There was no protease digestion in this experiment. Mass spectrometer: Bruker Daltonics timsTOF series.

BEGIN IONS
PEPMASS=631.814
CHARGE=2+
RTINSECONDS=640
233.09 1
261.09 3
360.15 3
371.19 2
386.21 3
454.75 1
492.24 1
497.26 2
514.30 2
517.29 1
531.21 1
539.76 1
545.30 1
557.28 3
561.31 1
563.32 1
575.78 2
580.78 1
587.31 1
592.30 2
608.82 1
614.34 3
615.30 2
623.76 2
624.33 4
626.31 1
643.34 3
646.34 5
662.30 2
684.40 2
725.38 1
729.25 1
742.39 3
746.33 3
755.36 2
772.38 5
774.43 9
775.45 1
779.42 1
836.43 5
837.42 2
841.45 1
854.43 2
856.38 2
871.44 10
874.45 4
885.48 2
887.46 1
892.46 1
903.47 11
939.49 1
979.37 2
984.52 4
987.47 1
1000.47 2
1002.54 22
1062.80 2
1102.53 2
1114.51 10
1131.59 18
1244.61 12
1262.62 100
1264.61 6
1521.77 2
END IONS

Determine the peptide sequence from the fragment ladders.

Given a precursor m/z of 631.814 and a charge of 2+, the neutral mass equals 1261.613 Da.

For the y series, read from the C-terminus and start from water plus a proton (19.018):
y? 517.29: +498.27 = a gap of unknown composition
y? 646.34: +129.05 = E
y? 774.43: +128.09 = K
y? 903.47: +129.04 = E
y? 1002.54: +99.07 = V
y? 1131.59: +129.05 = E
Gap between the last y ion and the whole peptide (MH+): 131.03 = M

b ions read from the N-terminal end; the starting point is a proton (1.007):
b2 261.09: +260.08 = possibly E + M (order not shown)
b3 360.15: +99.06 = V
b? 746.33: +386.18 = a gap of unknown composition
Difference between MH+ less water and the last b ion: 498.28 = a gap of unknown composition

The steps fix MEVEKE[498.27 Da], where a mass stands for residues that they leave open.

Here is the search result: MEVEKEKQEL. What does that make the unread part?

The gap of 498.27 is KQEL, calculated 498.280.
The whole peptide comes to 1261.622 Da, against 1261.613 measured.

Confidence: secure
Annotated peaks: 233.09: a2; 261.09: b2; 360.15: b3; 371.19: y3-H2O; 514.30: int. KEKQ; 517.29: y4; 646.34: y5; 746.33: b6; 774.43: y6; 775.45: y6 iso1; 874.45: b7; 885.48: y7-H2O; 903.47: y7; 1002.54: y8; 1114.51: b9-NH3; 1131.59: y9; 1262.62: prec